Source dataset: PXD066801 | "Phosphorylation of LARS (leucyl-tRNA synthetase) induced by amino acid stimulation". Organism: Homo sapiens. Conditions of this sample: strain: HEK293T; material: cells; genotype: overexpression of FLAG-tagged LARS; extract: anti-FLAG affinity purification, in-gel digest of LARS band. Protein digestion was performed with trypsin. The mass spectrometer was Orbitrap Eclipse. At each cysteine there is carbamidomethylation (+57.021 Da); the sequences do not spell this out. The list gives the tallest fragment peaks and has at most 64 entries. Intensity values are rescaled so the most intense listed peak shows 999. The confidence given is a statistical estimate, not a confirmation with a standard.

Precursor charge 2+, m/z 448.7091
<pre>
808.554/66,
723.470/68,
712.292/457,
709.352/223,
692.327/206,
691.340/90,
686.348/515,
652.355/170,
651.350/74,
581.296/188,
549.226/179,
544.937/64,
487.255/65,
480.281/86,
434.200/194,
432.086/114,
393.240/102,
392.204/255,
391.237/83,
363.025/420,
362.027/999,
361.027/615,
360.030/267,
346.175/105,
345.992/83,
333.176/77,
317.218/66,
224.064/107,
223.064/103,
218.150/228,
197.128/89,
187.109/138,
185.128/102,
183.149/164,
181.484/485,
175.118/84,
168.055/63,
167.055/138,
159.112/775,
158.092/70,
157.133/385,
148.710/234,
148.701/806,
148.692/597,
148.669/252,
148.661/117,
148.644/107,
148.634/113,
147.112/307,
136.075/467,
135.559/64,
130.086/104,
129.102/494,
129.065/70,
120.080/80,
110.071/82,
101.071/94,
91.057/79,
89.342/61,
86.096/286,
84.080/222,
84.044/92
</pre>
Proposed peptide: AIYDSGDR
Conf.: 0.70
Also possible: none in contention
Marked peaks:
* 86.096 = immonium L/I
* 136.075 = immonium Y
* 157.133 = a2
* 158.092 = y1-17
* 175.118 = y1
* 185.128 = b2
* 434.200 = y4
* 549.226 = y5
* 712.292 = y6